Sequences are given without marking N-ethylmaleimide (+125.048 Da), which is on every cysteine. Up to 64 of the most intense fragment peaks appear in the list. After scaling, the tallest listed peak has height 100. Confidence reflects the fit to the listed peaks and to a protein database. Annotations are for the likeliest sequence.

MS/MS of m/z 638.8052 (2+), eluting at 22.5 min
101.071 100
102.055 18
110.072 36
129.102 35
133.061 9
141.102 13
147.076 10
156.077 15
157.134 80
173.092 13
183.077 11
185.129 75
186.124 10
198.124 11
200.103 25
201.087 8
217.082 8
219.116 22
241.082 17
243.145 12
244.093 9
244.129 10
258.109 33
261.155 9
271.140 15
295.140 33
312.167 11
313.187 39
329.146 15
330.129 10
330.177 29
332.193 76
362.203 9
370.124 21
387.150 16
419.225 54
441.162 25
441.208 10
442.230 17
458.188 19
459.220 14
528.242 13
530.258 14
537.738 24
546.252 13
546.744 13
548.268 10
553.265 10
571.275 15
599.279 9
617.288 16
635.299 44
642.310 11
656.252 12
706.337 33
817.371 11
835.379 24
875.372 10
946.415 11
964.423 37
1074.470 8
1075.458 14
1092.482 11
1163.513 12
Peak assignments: 332.193 (y(2)), 419.225 (y(3)), 548.268 (y(4)), 635.299 (y(5)), 706.337 (y(6)), 835.379 (y(7)), 964.423 (y(8)), 1092.482 (y(9)), 546.744 (y(9)++), 1163.513 (y(10)), 185.129 (b(2)), 313.187 (b(3)), 442.230 (b(4)), 571.275 (b(5)), 642.310 (b(6)), 530.258 (y(4)-H2O), 617.288 (y(5)-H2O), 817.371 (y(7)-H2O), 946.415 (y(8)-H2O), 1074.470 (y(9)-H2O), 1075.458 (y(9)-NH3), 537.738 (y(9)-H2O++), 553.265 (b(5)-H2O), 157.134 (a(2)), 173.092 (internal EA-CO), 183.077 (internal EA-H2O), 200.103 (internal AQ), 201.087 (internal EA), 217.082 (internal SE), 258.109 (internal QE), 312.167 (internal SK(+114.04)-H2O), 329.146 (internal AQE), 330.129 (internal EEA), 330.177 (internal SK(+114.04)), 387.150 (internal QEE), 441.208 (internal ESK(+114.04)-H2O), 458.188 (internal AQEE), 459.220 (internal ESK(+114.04)), 546.252 (internal SESK(+114.04)), 101.071 (immonium Q), 102.055 (immonium E)
Possible peptides: {"LAQEEASESK(+114.04)A": "secure, 99%"}
PTMs: a diglycine remnant of ubiquitin on K10 | Formula: C51H85N15O23 | Calculated mass: 1275.5943 Da | Precursor error: +1.2 ppm | Explained intensity: 74% | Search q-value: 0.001 | Source protein: Ankyrin repeat domain-containing protein (C18F10.7, Q18099) | Taxon: Caenorhabditis elegans | Measured neutral mass: 1275.596 Da

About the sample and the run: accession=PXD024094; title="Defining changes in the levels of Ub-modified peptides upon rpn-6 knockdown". The sample originates from Caenorhabditis elegans. Sample conditions: material: whole worms; genotype: wild type; time: day 5 of adulthood; extract: diGly (K-ε-GG) peptide enrichment; treatment: rpn-6 RNAi. The peptides result from digestion with trypsin. The instrument was Q Exactive HF, and the fragmentation method was HCD.